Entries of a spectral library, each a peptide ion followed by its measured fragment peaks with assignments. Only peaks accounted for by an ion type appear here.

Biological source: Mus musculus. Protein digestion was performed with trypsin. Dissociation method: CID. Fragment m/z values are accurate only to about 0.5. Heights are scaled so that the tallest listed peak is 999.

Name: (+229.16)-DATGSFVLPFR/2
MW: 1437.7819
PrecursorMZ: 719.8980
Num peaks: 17
345.16 276 b1
416.22 104 b2
419.19 271 y3
489.11 158 a3
517.03 145 b3
556.18 96 b4-H2O
574.13 82 b4
661.04 77 b5
710.67 583 parent-H2O 2+
778.13 131 y6
790.22 101 b6-H2O
808.06 286 b6
907.13 575 b7
908.11 145 b7 13C
1020.29 999 b8
1023.30 115 y9
1094.41 250 y10
Est. probability: 99%